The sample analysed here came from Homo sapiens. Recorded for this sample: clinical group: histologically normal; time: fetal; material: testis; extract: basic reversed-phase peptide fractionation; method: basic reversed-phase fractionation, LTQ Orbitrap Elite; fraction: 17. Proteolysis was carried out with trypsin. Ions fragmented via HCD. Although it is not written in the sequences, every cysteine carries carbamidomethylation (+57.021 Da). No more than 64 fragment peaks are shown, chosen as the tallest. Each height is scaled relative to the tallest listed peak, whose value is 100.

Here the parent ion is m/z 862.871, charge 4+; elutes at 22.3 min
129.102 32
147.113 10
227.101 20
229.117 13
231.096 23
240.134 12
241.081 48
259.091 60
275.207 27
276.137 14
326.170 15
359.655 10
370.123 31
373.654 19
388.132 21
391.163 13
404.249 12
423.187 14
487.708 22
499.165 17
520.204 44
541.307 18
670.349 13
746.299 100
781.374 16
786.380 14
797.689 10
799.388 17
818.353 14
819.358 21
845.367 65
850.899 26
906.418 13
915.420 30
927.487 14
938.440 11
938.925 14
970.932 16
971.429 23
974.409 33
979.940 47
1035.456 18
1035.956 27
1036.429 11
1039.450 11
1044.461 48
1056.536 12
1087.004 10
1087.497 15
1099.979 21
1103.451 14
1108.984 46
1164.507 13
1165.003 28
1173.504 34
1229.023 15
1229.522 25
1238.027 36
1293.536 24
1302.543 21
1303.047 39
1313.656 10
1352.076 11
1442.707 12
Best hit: M[+15.9949]KDEPEVEEEEEEEEEEEKEKEEHEKK
Conf.: firm, 99%
Protein: Kanadaptin (SLC4A1AP, Q9BWU0) | Position in protein: 587-613 | Taxon: Homo sapiens | Measured neutral mass: 3447.455 Da | Residues whose order the peaks leave open: M1-K2, P5-E6, E18-K19
Ion assignments: b6 746.30, b7 845.37, int(EE) 259.09, int(EE-H2O) 241.08, y16++ 1044.46, y15++ 979.94, y17++ 1108.98, b4 520.20, y20++ M+1 1303.05, y19++ 1238.03, y18++ 1173.50, b8 974.41, y1-H2O 129.10, int(EEE-H2O) 370.12, y14++ 915.42, y18-H2O++ M+1 1165.00, y16-NH3++ 1035.96, y2 275.21, y13++ 850.90, y19-NH3++ 1229.52, y20-H2O++ 1293.54, int(EE-CO) 231.10, y15-NH3++ 971.43, b8++ 487.71, y20++ 1302.54, int(EEE) 388.13, y17-H2O++ 1099.98, int(EP) 227.10, b6++ 373.65, y4 541.31, y16-H2O++ 1035.46, y6 799.39, y6-H2O 781.37, y15-H2O++ 970.93, int(PEV) 326.17, y19-H2O++ 1229.02, b2 276.14, y12++ 786.38, y7 927.49, b9 1103.45, b7++ 423.19, b3 391.16, y18-H2O++ 1164.51, y14-H2O++ 906.42, y5 670.35, int(EV) 229.12, y8 1056.54, y11 1442.71, y3 404.25, y21++ 1352.08, b9-CH4SO 1039.45, y10 1313.66, y1 147.11